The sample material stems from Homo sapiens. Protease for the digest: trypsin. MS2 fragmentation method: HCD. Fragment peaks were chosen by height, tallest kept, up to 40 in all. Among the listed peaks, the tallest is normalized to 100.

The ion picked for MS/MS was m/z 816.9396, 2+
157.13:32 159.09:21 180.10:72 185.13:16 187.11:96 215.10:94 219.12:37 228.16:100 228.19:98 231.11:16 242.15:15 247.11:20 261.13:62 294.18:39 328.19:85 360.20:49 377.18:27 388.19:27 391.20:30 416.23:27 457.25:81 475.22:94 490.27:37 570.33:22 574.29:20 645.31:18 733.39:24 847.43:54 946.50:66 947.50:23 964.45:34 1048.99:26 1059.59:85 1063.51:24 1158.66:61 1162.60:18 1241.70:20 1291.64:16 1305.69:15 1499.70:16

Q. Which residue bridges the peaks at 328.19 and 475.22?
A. Subtraction gives 147.03, which matches the residue mass of methionine (M) with oxidation (147.04).

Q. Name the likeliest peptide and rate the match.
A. {"DVLM[Oxidation]VLVNYIYFK": 0.99}

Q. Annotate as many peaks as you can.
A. 187.11 (a2), 215.10 (b2), 219.12 (internal M[Oxidation]V-CO), 247.11 (internal M[Oxidation]V), 261.13 (internal LM[Oxidation]), 294.18 (y2), 328.19 (b3), 360.20 (internal VLM[Oxidation]), 377.18 (internal VNY), 391.20 (internal NYI), 457.25 (y3), 475.22 (b4), 490.27 (internal LVNY), 570.33 (y4), 574.29 (b5), 733.39 (y5), 847.43 (y6), 946.50 (y7), 1059.59 (y8), 1158.66 (y9), 1241.70 (y10-CH4SO), 1305.69 (y10)
Likely co-fragmented peptide: ALGISPFHEHAEVVFTANDSGPR, charge 3, m/z 817.74; its peaks: 185.13 (b2), 242.15 (b3), 416.23 (y4), 964.45 (y9), 1063.51 (y10), 1291.64 (y12)